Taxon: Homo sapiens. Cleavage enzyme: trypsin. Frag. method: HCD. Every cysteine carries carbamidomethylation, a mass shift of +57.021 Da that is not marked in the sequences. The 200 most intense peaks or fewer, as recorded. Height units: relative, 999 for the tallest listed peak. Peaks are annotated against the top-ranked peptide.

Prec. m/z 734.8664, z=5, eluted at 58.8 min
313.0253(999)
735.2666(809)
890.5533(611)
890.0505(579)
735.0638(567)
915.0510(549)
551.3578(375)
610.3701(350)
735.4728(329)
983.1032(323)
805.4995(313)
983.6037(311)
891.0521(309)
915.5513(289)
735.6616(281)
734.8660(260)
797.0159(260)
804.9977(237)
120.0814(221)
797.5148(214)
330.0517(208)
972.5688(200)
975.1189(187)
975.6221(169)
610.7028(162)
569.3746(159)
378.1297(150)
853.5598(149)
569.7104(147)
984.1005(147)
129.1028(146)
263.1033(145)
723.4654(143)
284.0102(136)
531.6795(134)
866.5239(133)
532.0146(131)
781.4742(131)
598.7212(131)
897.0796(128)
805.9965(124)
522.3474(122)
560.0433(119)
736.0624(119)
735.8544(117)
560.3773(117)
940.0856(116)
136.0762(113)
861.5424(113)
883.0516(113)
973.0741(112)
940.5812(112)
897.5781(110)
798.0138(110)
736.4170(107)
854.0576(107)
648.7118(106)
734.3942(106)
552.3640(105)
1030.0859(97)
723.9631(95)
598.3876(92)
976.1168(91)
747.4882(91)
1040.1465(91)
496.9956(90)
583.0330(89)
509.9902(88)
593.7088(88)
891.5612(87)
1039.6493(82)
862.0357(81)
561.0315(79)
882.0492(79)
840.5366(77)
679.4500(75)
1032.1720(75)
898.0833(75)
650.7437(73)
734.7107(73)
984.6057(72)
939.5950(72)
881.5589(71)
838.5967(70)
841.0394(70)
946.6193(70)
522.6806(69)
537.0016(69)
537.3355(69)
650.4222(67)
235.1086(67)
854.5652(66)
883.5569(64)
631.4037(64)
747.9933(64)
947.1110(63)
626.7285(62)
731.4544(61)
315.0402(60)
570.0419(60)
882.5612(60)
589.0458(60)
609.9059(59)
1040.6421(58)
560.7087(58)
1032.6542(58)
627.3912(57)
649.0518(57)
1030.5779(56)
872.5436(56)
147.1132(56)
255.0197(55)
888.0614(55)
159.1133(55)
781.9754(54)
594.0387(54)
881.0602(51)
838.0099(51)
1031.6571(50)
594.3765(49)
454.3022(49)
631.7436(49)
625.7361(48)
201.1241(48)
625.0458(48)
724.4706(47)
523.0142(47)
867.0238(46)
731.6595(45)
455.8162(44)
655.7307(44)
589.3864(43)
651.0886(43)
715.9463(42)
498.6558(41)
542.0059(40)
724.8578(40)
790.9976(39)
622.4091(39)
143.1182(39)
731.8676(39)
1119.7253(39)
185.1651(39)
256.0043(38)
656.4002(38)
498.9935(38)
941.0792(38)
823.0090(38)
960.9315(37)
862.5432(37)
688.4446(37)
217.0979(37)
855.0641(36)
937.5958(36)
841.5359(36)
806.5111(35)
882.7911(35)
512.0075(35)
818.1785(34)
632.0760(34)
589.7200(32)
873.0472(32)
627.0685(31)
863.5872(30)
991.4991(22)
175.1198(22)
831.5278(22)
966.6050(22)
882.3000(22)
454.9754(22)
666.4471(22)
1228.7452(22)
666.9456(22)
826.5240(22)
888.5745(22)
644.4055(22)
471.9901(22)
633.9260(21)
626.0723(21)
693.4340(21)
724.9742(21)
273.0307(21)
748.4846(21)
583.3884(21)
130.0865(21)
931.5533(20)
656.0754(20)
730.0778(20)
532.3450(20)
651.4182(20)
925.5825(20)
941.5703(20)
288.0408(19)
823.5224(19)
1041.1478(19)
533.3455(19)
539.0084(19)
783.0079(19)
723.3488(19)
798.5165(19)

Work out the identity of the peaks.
[(129.1028, "y1-H2O"), (130.0865, "y1-NH3"), (136.0762, "imm. Y"), (147.1132, "y1"), (454.3022, "y4"), (455.8162, "b8^2"), (498.6558, "b13^3"), (498.9935, "b13^3 13C"), (531.6795, "b14^3"), (532.0146, "b14^3 13C"), (532.3450, "b14^3 13C2"), (537.0016, "y14^3"), (537.3355, "y14^3 13C"), (551.3578, "y5"), (552.3640, "y5 13C"), (569.3746, "b10^2"), (593.7088, "y16^3"), (594.0387, "y16^3 13C"), (594.3765, "y16^3 13C2"), (598.3876, "b16^3"), (598.7212, "b16^3 13C"), (609.9059, "y11^2"), (626.7285, "y17^3"), (627.0685, "y17^3 13C"), (631.4037, "b17^3"), (631.7436, "b17^3 13C"), (632.0760, "b17^3 13C2"), (650.4222, "b18^3"), (655.7307, "y18^3"), (666.4471, "y12^2"), (666.9456, "y12^2 13C"), (679.4500, "y6"), (693.4340, "y19^3"), (723.4654, "y13^2"), (723.9631, "y13^2 13C"), (724.4706, "y13^2 13C2"), (724.9742, "y13^2 13C3"), (731.4544, "precursor-NH3^5"), (731.6595, "precursor-NH3^5 13C"), (734.8660, "precursor^5"), (735.0638, "precursor^5 13C"), (735.2666, "precursor^5 13C2"), (735.4728, "precursor^5 13C3"), (747.4882, "b13^2"), (747.9933, "b13^2 13C"), (797.0159, "b14^2"), (797.5148, "b14^2 13C"), (798.0138, "b14^2 13C2"), (798.5165, "b14^2 13C3"), (804.9977, "y14^2"), (805.4995, "y14^2 13C"), (805.9965, "y14^2 13C2"), (818.1785, "b22^3"), (853.5598, "b15^2"), (854.0576, "b15^2 13C"), (854.5652, "b15^2 13C2"), (855.0641, "b15^2 13C3"), (861.5424, "y15^2"), (863.5872, "y8"), (888.0614, "b16-H2O^2"), (888.5745, "b16-NH3^2"), (890.0505, "y16^2"), (890.5533, "y16^2 13C"), (891.0521, "y16^2 13C2"), (891.5612, "y16^2 13C3"), (897.0796, "b16^2"), (897.5781, "b16^2 13C"), (898.0833, "b16^2 13C2"), (937.5958, "b17-H2O^2"), (939.5950, "y17^2"), (946.6193, "b17^2"), (966.6050, "b18-NH3^2"), (975.1189, "b18^2"), (975.6221, "b18^2 13C"), (976.1168, "b18^2 13C2"), (983.1032, "y18^2"), (983.6037, "y18^2 13C"), (984.1005, "y18^2 13C2"), (984.6057, "y18^2 13C3"), (1031.6571, "b19^2"), (1039.6493, "y19^2"), (1040.1465, "y19^2 13C"), (1040.6421, "y19^2 13C2"), (1041.1478, "y19^2 13C3"), (1119.7253, "y10")]

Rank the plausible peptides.
ALSRLKLKLNKDIVISVGIYNLVQKALKPPPIK
Chance of being right: 99%

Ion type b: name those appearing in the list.
b8, b10, b13, b14, b15, b16, b17, b18, b19 and b22.

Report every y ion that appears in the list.
y1, y4, y5, y6, y8, y10, y11, y12, y13, y14, y15, y16, y17, y18 and y19.